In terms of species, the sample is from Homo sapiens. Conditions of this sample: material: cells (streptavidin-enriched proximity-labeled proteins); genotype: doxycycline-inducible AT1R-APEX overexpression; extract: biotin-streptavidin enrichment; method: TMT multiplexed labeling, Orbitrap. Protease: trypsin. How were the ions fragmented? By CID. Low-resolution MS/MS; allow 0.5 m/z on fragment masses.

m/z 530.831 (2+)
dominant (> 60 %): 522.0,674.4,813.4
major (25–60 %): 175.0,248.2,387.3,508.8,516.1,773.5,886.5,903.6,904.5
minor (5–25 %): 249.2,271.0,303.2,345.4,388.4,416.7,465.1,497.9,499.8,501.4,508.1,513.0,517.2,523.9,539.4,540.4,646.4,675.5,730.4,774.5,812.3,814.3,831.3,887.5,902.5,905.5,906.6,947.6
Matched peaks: 175.0 is y1+ +R, 387.3 is y3+ +VL, 516.1 is y4+ +E, 730.4 is y6+ +TL, 674.4 is b4+, 773.5 is b5+ +V, 886.5 is b6+ +L, 303.2 is a1+, 646.4 is a4+, 522.0 is parent-H2O++, 388.4 is y3+ iso1, 675.5 is b4+ iso1, 774.5 is b5+ iso1, 887.5 is b6+ iso1
Possible identities:
  [TMT6plex]-TTLEVLR: firm, 99%
Mods: a TMT 6/10/11-plex tag on the N-terminus | Explained intensity: 53% | Cleavages seen: 5 of 6 | From protein: Sperm-associated antigen 5 (SPAG5, Q96R06) | Residues: 826-832 | Species: Homo sapiens | Observed mass: 1059.647 Da | Residues whose order the peaks leave open: T2-L3